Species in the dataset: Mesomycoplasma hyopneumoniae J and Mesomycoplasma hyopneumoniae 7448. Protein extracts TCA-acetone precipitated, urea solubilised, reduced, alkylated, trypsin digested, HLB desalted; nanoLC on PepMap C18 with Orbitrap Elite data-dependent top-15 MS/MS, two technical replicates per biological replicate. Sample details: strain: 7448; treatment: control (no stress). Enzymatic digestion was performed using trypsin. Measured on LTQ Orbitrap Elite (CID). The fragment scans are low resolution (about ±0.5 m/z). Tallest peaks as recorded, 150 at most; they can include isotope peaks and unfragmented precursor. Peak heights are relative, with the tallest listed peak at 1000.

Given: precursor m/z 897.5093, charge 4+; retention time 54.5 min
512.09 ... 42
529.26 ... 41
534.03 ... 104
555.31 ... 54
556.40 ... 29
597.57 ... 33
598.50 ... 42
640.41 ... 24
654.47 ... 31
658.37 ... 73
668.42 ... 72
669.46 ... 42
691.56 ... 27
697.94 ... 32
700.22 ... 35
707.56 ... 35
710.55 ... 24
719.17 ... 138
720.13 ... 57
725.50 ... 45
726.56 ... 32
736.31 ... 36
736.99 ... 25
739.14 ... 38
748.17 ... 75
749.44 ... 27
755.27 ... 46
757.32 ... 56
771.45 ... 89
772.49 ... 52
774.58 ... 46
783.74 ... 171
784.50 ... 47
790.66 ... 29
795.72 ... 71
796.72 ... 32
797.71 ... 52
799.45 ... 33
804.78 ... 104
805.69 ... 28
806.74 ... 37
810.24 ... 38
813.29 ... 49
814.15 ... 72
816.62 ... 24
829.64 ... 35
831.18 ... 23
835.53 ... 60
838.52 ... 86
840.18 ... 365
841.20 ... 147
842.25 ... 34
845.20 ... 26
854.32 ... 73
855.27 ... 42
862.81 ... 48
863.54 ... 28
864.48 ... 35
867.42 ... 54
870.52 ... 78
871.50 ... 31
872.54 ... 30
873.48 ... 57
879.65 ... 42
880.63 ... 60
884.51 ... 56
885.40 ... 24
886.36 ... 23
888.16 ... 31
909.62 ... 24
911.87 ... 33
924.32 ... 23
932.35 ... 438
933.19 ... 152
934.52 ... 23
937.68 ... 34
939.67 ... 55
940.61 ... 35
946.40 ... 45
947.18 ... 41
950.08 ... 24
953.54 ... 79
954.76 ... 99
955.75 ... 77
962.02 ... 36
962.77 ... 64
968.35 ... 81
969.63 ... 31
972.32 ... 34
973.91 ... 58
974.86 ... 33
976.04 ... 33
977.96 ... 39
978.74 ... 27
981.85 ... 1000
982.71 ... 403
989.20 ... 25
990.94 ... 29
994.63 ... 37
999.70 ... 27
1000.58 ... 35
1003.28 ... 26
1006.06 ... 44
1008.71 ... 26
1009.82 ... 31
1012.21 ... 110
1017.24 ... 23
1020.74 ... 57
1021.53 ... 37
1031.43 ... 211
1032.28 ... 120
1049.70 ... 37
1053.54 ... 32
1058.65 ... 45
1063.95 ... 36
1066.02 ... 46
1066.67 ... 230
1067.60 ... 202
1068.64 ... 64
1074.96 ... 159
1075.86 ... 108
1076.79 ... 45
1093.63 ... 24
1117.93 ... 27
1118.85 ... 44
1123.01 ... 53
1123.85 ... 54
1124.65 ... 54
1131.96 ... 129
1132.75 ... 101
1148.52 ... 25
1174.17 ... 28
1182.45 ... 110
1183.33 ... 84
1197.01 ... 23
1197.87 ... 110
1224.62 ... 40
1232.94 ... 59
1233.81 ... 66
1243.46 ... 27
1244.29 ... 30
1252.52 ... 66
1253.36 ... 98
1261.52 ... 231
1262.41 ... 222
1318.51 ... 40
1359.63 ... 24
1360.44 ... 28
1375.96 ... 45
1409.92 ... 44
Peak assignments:
* 981.85 = y18++
* 932.35 = y17++
* 840.18 = y15++
* 1261.52 = y24++ or b24++
* 1066.67 = y10 or b10
* 1031.43 = y19++
* 783.74 = y14++
* 1074.96 = y20++
* 719.17 = y13++
* 1131.96 = y21++
* 1182.45 = y22++
* 534.03 = b10++ or y10++
* 771.45 = y7
* 838.52 = b8
* 953.54 = b9
* 870.52 = y8
* 658.37 = y6
* 668.42 = b6
* 555.31 = b5
* 772.49 = y7 isotope
* 725.50 = b7
* 529.26 = y5
* 969.63 = y9
* 871.50 = y8 isotope
Peptide call: AKEIILGIDLGTTNSVVAIIENQKPVVLENPNGK
Posterior probability: 0.99
Competing matches: n/a
Modified residues: none
Molecular formula: C159H272N42O51
Share of listed intensity explained: 38%
Cleavages seen: 19 of 33
Protein: Chaperone protein DnaK (dnaK, Q4AAR4)
Residues: 2-35
Species: Mesomycoplasma hyopneumoniae
Precursor neutral mass: 3586.008 Da
Order taken from the database: A1-I5, L10-T12, A18-I19, N22-P25, N30-K34